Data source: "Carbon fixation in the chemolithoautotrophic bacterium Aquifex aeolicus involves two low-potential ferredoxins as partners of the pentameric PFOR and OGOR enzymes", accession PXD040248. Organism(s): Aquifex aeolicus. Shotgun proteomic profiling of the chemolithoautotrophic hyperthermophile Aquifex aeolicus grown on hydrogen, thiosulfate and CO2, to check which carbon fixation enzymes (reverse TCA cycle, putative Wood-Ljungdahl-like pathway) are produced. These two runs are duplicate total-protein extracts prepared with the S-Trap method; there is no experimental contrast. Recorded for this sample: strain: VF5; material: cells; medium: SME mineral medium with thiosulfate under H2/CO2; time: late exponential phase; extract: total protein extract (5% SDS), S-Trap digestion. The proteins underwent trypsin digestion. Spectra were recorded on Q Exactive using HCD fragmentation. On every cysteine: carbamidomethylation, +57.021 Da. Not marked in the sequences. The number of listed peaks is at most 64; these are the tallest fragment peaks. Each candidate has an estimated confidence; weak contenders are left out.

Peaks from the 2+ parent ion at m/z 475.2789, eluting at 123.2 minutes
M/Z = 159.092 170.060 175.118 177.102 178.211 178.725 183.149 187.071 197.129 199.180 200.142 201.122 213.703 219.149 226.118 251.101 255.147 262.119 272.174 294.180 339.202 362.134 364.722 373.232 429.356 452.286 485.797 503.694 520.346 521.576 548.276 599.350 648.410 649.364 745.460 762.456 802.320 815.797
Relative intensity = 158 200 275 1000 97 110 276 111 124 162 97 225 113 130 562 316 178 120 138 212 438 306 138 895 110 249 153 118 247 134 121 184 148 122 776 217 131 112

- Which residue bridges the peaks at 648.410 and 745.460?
  The interval measures 97.050 and matches proline (P), residue mass 97.053.

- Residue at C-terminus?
  It is lysine (K).

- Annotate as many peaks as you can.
  - a2, 177.102
- y2, 294.180
- int PQI, 339.202
- y6-NH3(2+), 364.722
- y6(2+), 373.232
- int PQIL, 452.286
- y4, 520.346
- int PQILF, 599.350
- y5, 648.410
- y6, 745.460

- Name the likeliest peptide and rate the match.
  * GFPQILFK (prob. 95%)

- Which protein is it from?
  Protein kinase domain-containing protein (aq_578, O66846), residues 63 to 70.

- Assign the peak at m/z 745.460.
  m/z 745.460 is due to y6, that is, the last 6 residues (PQILFK), charge 1+.

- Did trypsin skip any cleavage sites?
  The peptide contains none.